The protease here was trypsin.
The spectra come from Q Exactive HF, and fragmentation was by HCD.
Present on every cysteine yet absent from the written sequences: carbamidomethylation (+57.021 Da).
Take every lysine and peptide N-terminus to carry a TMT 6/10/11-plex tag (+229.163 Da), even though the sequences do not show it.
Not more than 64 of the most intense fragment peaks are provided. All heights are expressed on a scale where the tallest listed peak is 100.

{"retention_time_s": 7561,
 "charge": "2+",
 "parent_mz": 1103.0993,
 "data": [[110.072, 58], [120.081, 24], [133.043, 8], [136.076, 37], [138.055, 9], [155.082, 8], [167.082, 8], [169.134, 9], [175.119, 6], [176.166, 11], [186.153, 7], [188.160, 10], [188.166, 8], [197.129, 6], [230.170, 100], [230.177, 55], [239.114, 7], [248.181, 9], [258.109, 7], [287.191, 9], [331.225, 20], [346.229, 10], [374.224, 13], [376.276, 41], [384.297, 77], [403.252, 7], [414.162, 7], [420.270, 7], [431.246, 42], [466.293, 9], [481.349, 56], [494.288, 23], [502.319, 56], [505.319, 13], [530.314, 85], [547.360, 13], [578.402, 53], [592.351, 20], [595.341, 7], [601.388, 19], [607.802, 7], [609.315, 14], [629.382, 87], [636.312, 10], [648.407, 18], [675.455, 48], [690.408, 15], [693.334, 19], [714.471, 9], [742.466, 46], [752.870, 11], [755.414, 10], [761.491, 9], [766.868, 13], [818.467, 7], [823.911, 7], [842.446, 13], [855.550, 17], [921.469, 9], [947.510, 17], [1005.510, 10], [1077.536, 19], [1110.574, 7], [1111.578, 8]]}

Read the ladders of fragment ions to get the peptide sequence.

The 2+ precursor at m/z 1103.0993 corresponds to a neutral mass of 2204.184 Da.

y series, read from the C-terminus, starting from water plus a proton (19.018):
y1 376.276: +357.258 = K(+229.16)
y2 505.319: +129.043 = E
y3 592.351: +87.032 = S
y4 755.414: +163.063 = Y
y5 842.446: +87.032 = S
y6 1005.510: +163.064 = Y
Between the last y ion and the whole peptide (MH+): 1199.68 = a stretch that the mass alone does not identify

b series, reading in from the N-terminus, initial value a proton (1.007):
b1 287.191: +286.184 = G with the terminal +229.16
b2 374.224: +87.033 = S
b3 431.246: +57.022 = G
b4 530.314: +99.068 = V
b5 629.382: +99.068 = V
b6 742.466: +113.084 = L/I
b7 855.550: +113.084 = L/I

b 855.550 plus y 1005.510 differs from the neutral mass plus two protons by 345.14 = a stretch that the mass alone does not identify

So far the sequence reads GSGVVLL(345.14 Da)YSYSEK, with masses in place of the unread parts. Any L could be I.

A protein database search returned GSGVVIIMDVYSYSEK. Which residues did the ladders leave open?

- MDV: calculated 345.136, observed 345.14
Calculated mass 2204.180 Da; observed 2204.184 Da.

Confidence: 0.99
Assignments: Y immonium at 136.076 | intact tag at 230.170 | b1 at 287.191 | a2 at 346.229 | b2 at 374.224 | y1 at 376.276 | a3 at 403.252 | b3 at 431.246 | a4 at 502.319 | y2 at 505.319 | b4 at 530.314 | y3 at 592.351 | a5 at 601.388 | b5 at 629.382 | a6 at 714.471 | b6 at 742.466 | y4 at 755.414 | y5 at 842.446 | b7 at 855.550 | y6 at 1005.510